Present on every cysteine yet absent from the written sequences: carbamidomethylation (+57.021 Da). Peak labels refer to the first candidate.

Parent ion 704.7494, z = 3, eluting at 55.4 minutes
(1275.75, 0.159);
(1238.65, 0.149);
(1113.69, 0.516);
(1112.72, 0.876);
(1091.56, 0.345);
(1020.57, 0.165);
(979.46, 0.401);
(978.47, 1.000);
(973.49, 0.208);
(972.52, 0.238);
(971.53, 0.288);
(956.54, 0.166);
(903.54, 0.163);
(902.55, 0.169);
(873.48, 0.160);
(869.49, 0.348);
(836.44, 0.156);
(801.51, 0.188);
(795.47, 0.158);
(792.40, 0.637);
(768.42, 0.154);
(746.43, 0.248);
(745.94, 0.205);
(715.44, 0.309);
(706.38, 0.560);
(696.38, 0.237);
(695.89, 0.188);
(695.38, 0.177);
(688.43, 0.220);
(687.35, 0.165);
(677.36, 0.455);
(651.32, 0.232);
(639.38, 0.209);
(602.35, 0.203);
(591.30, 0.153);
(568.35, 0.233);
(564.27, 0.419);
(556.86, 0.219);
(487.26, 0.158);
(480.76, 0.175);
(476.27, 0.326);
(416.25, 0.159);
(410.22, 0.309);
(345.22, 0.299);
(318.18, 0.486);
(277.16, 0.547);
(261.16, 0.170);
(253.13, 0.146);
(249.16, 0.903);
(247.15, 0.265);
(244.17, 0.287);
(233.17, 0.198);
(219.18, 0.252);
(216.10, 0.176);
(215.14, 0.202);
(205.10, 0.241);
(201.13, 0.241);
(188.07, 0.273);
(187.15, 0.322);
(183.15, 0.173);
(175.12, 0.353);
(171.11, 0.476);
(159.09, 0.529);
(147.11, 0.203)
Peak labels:
y_1 147.11
a_2 249.16
b_2 277.16
y_10²⁺ 556.86
y_6 688.43
y_13²⁺ 745.94
y_14²⁺ 795.47
y_7 801.51
y_10 1112.72
y_11 1275.75
Best hit: YIVFVTNYPLTISGK(me2)IQK
Confidence in the match: 35%
Neutral mass: 2111.226 Da

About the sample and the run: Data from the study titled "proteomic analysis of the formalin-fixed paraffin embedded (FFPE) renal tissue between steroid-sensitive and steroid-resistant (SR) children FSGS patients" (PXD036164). In terms of species, the sample is from Homo sapiens. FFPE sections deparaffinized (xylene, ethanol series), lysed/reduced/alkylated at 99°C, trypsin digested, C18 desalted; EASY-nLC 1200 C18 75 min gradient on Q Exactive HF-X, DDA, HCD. Conditions of this sample: material: kidney biopsy, formalin-fixed paraffin-embedded; clinical group: focal segmental glomerulosclerosis (children). Enzymatic digestion was performed using trypsin. The method of fragmentation was HCD.